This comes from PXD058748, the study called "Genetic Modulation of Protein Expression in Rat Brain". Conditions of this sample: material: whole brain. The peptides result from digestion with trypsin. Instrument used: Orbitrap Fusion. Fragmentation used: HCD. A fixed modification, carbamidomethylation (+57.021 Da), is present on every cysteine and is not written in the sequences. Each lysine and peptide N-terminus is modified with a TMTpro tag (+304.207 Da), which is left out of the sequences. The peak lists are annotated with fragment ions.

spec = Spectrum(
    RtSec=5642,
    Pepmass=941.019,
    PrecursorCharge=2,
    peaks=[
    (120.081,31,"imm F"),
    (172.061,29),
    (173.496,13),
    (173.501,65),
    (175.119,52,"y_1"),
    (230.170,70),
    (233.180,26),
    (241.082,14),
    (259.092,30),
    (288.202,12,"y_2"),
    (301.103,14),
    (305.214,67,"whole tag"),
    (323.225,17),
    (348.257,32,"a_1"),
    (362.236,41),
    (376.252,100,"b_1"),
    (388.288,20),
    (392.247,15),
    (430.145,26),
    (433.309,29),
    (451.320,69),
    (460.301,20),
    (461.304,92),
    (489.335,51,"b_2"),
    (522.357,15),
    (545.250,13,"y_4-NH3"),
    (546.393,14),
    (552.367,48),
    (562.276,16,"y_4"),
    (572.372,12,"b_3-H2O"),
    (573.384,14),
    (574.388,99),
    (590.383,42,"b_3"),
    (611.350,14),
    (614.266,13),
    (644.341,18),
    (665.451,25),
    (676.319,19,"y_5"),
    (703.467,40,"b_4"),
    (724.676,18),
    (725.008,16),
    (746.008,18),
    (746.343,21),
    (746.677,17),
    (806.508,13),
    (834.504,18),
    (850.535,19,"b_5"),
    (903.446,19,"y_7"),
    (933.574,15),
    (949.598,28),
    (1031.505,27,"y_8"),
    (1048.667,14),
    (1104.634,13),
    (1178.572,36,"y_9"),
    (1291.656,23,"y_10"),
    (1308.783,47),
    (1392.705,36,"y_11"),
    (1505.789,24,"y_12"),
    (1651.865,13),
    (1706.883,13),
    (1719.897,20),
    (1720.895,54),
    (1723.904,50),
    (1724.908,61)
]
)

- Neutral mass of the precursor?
  Result 1880.023 Da; calc: (m/z − 1.00728) × 2.

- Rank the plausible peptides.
  ALTLFQNINNCLR
Confidence: 0.99

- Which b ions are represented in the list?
  b1, b2, b3, b4 and b5.